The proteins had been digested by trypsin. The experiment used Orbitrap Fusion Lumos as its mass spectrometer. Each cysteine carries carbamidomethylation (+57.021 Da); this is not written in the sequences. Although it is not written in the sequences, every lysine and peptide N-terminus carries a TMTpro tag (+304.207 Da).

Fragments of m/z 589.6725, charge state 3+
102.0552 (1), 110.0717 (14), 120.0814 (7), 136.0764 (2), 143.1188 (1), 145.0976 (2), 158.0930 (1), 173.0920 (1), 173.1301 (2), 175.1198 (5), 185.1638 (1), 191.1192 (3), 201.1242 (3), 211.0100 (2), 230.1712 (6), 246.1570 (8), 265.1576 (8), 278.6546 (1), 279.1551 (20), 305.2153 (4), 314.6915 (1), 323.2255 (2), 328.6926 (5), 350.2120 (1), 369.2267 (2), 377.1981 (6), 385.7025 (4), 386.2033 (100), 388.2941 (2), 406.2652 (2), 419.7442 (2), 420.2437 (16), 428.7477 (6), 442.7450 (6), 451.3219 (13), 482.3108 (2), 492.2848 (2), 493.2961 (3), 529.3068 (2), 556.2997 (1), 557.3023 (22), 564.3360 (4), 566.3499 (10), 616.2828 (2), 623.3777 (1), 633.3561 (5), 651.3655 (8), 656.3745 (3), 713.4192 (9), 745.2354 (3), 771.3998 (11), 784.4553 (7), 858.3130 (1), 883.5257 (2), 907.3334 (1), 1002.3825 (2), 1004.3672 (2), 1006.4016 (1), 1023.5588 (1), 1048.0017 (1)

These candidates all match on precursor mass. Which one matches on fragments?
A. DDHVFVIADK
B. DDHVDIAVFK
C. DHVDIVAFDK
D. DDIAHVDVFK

Final answer: C, DHVDIVAFDK. The number of matched b and y ions is 5 for A, 4 for B, 14 for C and 2 for D.

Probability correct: 99%
Explained peaks:
451.3219  y1
566.3499  y2
713.4192  y3
784.4553  y4
883.5257  y5
420.2437  b1
557.3023  b2
279.1551  b2^2
656.3745  b3
328.6926  b3^2
771.3998  b4
386.2033  b4^2
442.7450  b5^2
492.2848  b6^2
377.1981  b4-H2O^2
529.3068  a2
110.0717  H immonium
120.0814  F immonium
305.2153  intact tag